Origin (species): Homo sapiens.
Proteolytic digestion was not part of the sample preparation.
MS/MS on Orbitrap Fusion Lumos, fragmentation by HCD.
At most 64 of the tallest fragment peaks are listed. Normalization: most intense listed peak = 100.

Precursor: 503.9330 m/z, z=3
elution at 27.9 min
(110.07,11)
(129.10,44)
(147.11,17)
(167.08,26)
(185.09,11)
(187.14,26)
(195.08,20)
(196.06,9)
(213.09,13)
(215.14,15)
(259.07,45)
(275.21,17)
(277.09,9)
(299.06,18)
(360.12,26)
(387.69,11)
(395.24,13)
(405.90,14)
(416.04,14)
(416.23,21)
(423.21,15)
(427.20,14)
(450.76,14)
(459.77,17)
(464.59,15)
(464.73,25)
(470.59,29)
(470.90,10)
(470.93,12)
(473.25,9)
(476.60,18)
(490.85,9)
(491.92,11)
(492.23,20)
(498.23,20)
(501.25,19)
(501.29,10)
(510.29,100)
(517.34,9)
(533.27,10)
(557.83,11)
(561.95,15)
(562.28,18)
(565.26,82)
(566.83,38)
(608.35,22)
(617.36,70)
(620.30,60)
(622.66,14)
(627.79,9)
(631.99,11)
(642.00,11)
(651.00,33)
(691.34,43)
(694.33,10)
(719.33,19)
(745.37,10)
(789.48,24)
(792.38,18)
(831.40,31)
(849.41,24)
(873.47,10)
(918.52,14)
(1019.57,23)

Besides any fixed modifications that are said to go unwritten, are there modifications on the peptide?
Yes, namely oxidation on M2.

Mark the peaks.
147.11 = y1 +K, 275.21 = y2 +K, 517.34 = y4 +LE, 789.48 = y7 +GSK, 395.24 = y7(2+), 918.52 = y8 +E, 459.77 = y8(2+), 1019.57 = y9 +T, 510.29 = y9(2+), 566.83 = y10(2+) +L, 617.36 = y11(2+) +T, 277.09 = b2 +EM(+15.99), 129.10 = y1-18, 450.76 = y8-18(2+), 501.29 = y9-18(2+), 557.83 = y10-18(2+), 608.35 = y11-18(2+), 213.09 = b2-64, 259.07 = b2-18, 360.12 = b3-18

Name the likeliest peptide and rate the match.
EM(+15.99)TLTEGSKLEKK (confidence 99%)
Probable co-eluting peptide: RM(+15.99)FGGPGTASRPSSS, charge 3, m/z 504.24; its peaks: 533.27 = y5, 565.26 = b5, 620.30 = y6, 691.34 = y7, 719.33 = b7, 792.38 = y8, 849.41 = y9